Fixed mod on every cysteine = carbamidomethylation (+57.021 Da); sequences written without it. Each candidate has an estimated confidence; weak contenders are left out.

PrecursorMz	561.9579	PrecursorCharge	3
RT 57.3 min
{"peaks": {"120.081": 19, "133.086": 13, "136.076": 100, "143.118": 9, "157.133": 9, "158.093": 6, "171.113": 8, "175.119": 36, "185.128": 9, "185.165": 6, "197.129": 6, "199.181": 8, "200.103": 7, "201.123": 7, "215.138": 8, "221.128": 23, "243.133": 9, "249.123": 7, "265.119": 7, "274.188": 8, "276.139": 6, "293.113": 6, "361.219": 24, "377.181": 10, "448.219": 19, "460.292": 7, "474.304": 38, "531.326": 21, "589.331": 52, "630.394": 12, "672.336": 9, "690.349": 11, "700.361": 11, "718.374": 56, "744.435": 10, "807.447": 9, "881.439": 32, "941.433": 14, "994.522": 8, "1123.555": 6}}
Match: TFQAIELYEDLSVR
Assignment confidence: 0.99
Other candidates: none found
Elemental formula: C76H118N18O25; Calculated mass: 1682.8516 Da; Precursor mass error: +0.2 ppm; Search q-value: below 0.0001; Protein match: ABC transporter ATP-binding protein (FRAAL3529, Q0RJY8); Position in protein: 766-779; Residues whose order the peaks leave open: T1-F2
Annotation: 175.119: y1+, 274.188: y2+, 361.219: y3+, 474.304: y4+, 589.331: y5+, 718.374: y6+, 881.439: y7+, 994.522: y8+, 1123.555: y9+, 249.123: b2+, 377.181: b3+, 448.219: b4+, 690.349: b6+, 158.093: y1-NH3+, 700.361: y6-H2O+, 672.336: b6-H2O+, 221.128: a2+, 157.133: int AI-CO, 185.128: int AI, 200.103: int QA, 201.123: int LS, 215.138: int IE-CO, 243.133: int IE, 265.119: int YE-CO, 293.113: int YE, 120.081: imm(F), 136.076: imm(Y)

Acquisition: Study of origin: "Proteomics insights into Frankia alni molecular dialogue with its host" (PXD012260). The sample was taken from Frankia alni ACN14a. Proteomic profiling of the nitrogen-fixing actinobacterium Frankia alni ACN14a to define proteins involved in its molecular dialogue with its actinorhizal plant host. Cleaved with trypsin. Instrument used: Q Exactive.